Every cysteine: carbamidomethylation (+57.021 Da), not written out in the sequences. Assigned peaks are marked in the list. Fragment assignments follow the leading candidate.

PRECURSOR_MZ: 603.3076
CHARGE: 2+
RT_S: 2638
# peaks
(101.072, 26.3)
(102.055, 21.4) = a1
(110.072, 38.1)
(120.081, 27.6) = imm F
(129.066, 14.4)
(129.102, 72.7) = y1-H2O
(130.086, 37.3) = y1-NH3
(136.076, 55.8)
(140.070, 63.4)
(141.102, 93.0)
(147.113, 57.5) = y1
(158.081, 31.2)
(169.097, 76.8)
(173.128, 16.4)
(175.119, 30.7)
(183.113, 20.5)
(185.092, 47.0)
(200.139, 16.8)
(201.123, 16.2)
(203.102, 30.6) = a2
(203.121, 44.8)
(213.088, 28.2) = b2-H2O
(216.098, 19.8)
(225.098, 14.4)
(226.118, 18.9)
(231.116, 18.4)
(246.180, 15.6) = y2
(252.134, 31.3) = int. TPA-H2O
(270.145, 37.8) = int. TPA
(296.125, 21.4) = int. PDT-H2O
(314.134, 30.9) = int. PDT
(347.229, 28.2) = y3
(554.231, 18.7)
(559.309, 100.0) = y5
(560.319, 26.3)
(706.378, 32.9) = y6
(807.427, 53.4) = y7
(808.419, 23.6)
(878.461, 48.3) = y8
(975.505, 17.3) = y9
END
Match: ETPATFPDTVK
Posterior probability: 0.99
Competing matches: nothing close
Molecular formula: C54H84N12O19; Theoretical neutral mass: 1204.5976 Da; Intensity explained: 49%

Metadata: The sample is from Mus musculus. Sample conditions: strain: C57BL/6J; material: hippocampus; time: 7 days after status epilepticus induction. The proteins underwent trypsin digestion. Instrument | Q Exactive.